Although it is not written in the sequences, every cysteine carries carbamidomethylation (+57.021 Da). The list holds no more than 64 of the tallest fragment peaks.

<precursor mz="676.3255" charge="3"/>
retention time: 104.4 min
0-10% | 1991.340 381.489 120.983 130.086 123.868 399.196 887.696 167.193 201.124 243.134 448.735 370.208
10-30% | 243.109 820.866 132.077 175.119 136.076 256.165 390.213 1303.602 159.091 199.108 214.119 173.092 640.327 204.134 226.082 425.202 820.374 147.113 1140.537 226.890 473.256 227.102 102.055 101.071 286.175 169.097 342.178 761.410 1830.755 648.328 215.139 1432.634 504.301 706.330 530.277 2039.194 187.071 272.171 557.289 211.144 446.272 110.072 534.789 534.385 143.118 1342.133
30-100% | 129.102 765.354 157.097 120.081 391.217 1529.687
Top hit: GVVNQPEYEEEISKYDK
Posterior probability: 99%
Other candidates: none
Modifications: none
Molecular formula: C89H135N21O33
Calculated monoisotopic mass: 2025.9531 Da
Bond coverage: 10 of 16
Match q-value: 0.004
Source protein: 2-oxoglutarate dehydrogenase complex component E1 (OGDH, Q02218)
Position in protein: 548-564
Protein's organism: Homo sapiens
Specificity: one end was not made by the enzyme
Matched peaks: a2 (129.102); y12 2+ (765.354); b2 (157.097); y12 (1529.687); y13-NH3 2+ (820.866); imm Y (136.076); b3 (256.165); y10 (1303.602); y5 (640.327); y3 (425.202); y13-H2O 2+ (820.374); y1 (147.113); y9 (1140.537); imm E (102.055); imm Q (101.071); int(VNQ) (342.178); y11 (1432.634); y1-NH3 (130.086); b4 (370.208)

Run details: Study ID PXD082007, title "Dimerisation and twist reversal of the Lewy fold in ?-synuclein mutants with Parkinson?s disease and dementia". Sample organism: Homo sapiens. The sample: material: brain; extract: sarkosyl-insoluble fraction; clinical group: Parkinson's disease; method: label-free LC-MS/MS, Q Exactive Plus. Digestion enzyme: trypsin. The peptide ions were fragmented by HCD.